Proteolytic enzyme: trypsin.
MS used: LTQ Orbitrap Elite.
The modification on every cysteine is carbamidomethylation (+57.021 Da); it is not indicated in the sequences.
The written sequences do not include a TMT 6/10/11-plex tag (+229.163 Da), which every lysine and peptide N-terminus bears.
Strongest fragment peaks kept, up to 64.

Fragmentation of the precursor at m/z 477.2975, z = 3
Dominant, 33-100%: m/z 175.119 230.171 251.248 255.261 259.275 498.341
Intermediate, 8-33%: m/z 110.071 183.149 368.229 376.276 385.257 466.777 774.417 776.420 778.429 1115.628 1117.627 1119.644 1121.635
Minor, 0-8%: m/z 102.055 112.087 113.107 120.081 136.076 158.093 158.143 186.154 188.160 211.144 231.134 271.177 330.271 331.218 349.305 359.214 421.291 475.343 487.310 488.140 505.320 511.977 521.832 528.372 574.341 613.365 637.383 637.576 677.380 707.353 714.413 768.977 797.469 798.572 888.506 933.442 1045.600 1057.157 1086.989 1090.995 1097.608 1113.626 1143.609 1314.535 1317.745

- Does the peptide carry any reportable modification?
  No, none.

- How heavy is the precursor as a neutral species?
  First m/z − 1.00728, then × 3: 1428.871 Da.

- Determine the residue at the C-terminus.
  Residue: arginine (R).

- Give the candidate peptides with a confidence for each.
  1. EKTDIPIR (confident)

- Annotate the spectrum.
  175.119: y1, 385.257: y3, 498.341: y4, 613.365: y5, 714.413: y6, 359.214: b1, 466.777: b4++, 158.093: y1-NH3, 271.177: y2-NH3, 368.229: y3-NH3, 331.218: a1, 574.341: internal KTD, 102.055: imm E, 112.087: imm R-NH3, 230.171: intact tag